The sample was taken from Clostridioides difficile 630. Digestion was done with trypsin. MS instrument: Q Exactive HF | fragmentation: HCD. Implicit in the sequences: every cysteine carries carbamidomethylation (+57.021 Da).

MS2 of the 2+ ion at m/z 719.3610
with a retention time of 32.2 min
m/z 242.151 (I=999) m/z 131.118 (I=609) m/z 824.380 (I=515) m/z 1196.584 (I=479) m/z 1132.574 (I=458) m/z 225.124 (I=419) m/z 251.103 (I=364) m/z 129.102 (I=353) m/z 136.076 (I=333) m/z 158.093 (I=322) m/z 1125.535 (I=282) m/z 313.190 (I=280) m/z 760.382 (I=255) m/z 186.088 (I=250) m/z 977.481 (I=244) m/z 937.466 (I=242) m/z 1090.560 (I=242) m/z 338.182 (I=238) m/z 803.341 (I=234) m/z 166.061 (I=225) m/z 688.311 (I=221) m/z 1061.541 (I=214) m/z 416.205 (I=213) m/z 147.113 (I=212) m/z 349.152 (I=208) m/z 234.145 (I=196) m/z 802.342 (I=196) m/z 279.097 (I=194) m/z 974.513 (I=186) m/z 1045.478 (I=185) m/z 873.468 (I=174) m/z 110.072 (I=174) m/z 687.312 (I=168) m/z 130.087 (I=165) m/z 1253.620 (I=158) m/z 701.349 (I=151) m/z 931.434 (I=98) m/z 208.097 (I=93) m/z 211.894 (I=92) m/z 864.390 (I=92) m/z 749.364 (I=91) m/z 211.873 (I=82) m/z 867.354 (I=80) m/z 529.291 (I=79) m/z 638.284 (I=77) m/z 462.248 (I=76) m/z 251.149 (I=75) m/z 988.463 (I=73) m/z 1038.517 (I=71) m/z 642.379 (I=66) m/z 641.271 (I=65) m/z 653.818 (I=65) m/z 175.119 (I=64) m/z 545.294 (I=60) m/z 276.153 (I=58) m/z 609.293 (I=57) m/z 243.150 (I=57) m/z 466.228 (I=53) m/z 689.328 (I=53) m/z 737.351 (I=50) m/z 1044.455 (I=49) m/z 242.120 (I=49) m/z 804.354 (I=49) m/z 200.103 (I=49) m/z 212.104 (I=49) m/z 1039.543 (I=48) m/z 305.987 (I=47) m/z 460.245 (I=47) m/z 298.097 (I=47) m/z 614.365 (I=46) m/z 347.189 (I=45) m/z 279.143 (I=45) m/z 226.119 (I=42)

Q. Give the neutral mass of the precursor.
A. The value is 1436.707 Da, the product of (m/z − 1.00728) and 2.

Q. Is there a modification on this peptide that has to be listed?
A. Yes: oxidation on M9.

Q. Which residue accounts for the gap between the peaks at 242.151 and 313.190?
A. Measured gap 71.039 versus residue mass 71.037: a match to alanine (A).

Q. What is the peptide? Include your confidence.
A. LQASTISQM[Oxidation]EVSK - 90%

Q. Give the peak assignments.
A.
242.151: b2
824.380: y7
1196.584: y11
225.124: b2-NH3
129.102: y1-H2O
1125.535: y10
313.190: b3
760.382: y7-CH4SO
937.466: y8
1061.541: y10-CH4SO
147.113: y1
234.145: y2
974.513: y9-CH4SO
873.468: y8-CH4SO
130.087: y1-NH3
1038.517: y9
653.818: y12-H2O 2+
545.294: y5-CH4SO
609.293: y5
737.351: y6

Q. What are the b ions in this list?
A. b2 and b3.

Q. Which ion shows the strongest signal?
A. m/z 242.151 corresponds to b2, i.e. the first 2 residues (LQ), charge 1+.

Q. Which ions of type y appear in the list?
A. y1, y2, y5, y6, y7, y8, y9, y10 and y11.